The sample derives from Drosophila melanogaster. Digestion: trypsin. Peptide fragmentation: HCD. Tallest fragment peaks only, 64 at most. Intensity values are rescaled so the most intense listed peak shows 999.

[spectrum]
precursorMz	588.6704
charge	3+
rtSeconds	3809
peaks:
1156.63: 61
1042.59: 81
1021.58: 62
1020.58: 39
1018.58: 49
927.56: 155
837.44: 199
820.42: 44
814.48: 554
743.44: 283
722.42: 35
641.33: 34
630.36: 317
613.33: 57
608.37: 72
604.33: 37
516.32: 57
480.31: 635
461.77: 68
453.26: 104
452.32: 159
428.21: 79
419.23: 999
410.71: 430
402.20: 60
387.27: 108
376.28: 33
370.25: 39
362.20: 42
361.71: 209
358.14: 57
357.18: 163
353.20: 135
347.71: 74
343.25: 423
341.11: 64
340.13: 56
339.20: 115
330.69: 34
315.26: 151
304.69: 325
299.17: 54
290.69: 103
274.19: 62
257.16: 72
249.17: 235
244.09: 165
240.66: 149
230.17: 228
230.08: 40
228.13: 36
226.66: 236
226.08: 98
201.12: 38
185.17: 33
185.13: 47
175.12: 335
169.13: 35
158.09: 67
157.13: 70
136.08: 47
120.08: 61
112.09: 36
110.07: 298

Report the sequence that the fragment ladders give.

Precursor: m/z 588.6704; charge: 3+; neutral mass: 1762.989 Da.

y ladder, read from the C-terminal end, beginning with water plus a proton (19.018):
y1 175.12: +156.10 = R
y2 274.19: +99.07 = V
y3 387.27: +113.08 = L/I
y4 516.32: +129.05 = E
y5 630.36: +114.04 = N
y6 743.44: +113.08 = L/I
y7 814.48: +71.04 = A
y8 927.56: +113.08 = L/I
y9 1042.59: +115.03 = D
y10 1156.63: +114.04 = N
End of the y ladder to MH+: 607.37 = an unread stretch

Start at 1.007 (a proton) and follow the b series from the N-terminus:
b1 343.25: +342.24 = L/I with the terminal +229.16
b2 480.31: +137.06 = H
b3 608.37: +128.06 = Q
b4 722.42: +114.05 = N
b5 837.44: +115.02 = D

Record: peptide [TMT6plex]-LHQNDIAINELVR, matched; mass 1762.989 Da, calculated. Caveat: nothing in these steps tells L from I.

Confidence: 0.99
Peak assignments: y1 at 175.12; y2 at 274.19; y3 at 387.27; y4 at 516.32; y5 at 630.36; y6 at 743.44; y7 at 814.48; y8 at 927.56; y9 at 1042.59; y10 at 1156.63; b1 at 343.25; b2 at 480.31; b2++ at 240.66; b3 at 608.37; b3++ at 304.69; b4 at 722.42; b4++ at 361.71; b5 at 837.44; b5++ at 419.23; y1-NH3 at 158.09; y2-NH3 at 257.16; y3-NH3 at 370.25; y5-NH3 at 613.33; b4-NH3++ at 353.20; b5-NH3 at 820.42; b5-NH3++ at 410.71; a1 at 315.26; a2 at 452.32; int. IA-CO at 157.13; int. IA at 185.13; int. NE-H2O at 226.08; int. IN at 228.13; int. ND at 230.08; int. NE at 244.09; int. AIN at 299.17; int. INE at 357.18; int. QND at 358.14; int. AINE at 428.21; H immonium at 110.07; R-NH3 immonium at 112.09; cleaved tag at 230.17